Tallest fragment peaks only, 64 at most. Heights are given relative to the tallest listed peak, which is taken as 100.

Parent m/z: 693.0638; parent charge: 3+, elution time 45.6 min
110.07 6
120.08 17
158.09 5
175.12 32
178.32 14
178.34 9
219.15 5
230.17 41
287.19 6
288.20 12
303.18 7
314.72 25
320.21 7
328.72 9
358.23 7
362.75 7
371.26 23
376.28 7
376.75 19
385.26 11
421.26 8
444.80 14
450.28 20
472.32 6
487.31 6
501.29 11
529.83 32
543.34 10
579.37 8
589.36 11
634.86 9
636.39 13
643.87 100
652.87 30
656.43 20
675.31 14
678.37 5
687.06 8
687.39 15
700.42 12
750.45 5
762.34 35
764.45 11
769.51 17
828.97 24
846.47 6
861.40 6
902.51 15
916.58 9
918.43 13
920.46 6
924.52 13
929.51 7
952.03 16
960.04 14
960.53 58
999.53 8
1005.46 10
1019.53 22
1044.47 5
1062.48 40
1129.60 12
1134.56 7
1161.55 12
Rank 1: (tmt)-GVTVK(tmt)DVNQQEFVR
Estimated probability: 99%
Intensity explained: 30%
Cleavages seen: 12 of 13
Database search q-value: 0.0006
Measured neutral mass: 2076.170 Da
Specificity: one end was not made by the enzyme
Residues whose order the peaks leave open: V4-K5
Peak annotations:
175.12 → y1
421.26 → y3
920.46 → y7
1019.53 → y8
1134.56 → y9
846.47 → y12^2
287.19 → b1
487.31 → b3
472.32 → b5^2
529.83 → b6^2
579.37 → b7^2
636.39 → b8^2
700.42 → b9^2
764.45 → b10^2
828.97 → b11^2
902.51 → b12^2
158.09 → y1-NH3
687.06 → p-H2O^3
687.39 → p-NH3^3
120.08 → imm F
230.17 → cleaved tag

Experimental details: The sample analysed here came from Homo sapiens. Sample details: material: cultured cells. Protease for the digest: trypsin. Instrument: Orbitrap Fusion Lumos (fragmentation by HCD).